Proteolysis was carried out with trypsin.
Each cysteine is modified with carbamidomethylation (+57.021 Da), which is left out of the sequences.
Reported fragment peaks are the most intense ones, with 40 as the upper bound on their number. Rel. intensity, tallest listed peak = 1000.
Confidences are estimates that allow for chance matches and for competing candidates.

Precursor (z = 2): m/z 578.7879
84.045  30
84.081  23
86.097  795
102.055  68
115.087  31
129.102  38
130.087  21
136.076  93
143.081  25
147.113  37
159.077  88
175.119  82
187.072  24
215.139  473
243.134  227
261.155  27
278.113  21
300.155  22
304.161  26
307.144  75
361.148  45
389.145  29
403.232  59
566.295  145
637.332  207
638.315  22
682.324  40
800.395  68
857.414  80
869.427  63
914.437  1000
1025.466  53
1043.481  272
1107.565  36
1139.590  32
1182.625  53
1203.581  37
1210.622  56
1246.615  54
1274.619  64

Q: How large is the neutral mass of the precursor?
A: Multiplying (m/z − 1.00728) by 2 gives a neutral mass of 1155.561 Da.

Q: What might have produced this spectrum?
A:
  IEGGYAYVER	confident

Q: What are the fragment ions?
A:
ion	m/z
E-H2O immonium	84.045
L/I immonium	86.097
E immonium	102.055
Y immonium	136.076
int. EG-CO	159.077
y(1)	175.119
int. EG	187.072
a(2)	215.139
b(2)	243.134
int. GGY	278.113
b(3)	300.155
y(2)	304.161
y(3)	403.232
y(4)	566.295
y(5)	637.332
y(6)	800.395
y(7)	857.414
y(8)	914.437
y(9)-H2O	1025.466
y(9)	1043.481